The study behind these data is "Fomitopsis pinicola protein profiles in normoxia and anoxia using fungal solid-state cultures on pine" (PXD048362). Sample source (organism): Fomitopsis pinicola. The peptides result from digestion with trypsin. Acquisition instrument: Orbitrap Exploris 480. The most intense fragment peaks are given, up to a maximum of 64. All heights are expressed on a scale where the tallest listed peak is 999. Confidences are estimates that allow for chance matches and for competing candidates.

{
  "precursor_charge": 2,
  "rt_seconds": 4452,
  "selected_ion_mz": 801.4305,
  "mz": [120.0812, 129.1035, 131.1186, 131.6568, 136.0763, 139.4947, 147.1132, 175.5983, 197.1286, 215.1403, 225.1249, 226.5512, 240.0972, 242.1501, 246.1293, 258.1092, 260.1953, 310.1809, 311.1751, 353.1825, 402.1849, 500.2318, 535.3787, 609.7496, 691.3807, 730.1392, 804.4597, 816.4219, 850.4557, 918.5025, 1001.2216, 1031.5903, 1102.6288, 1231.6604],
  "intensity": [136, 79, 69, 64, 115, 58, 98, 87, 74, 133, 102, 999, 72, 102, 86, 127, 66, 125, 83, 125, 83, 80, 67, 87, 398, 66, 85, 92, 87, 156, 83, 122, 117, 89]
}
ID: ELQEALNLPAAASFK - 0.98
PTMs: none
Calculated monoisotopic mass: 1600.8461 Da
Error: +0.2 ppm
Share of listed intensity explained: 39%
Bonds covered: 7 of 14
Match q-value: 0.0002
Neutral mass: 1600.846 Da
Stretches of unproven order: E1-Q3, P9-F14
Marked peaks: 120.0812 (immonium F); 129.1035 (y1-H2O); 147.1132 (y1); 215.1403 (a2); 225.1249 (b2-H2O); 353.1825 (b3-H2O); 500.2318 (b4); 691.3807 (y7); 804.4597 (y8); 918.5025 (y9); 1031.5903 (y10); 1102.6288 (y11); 1231.6604 (y12)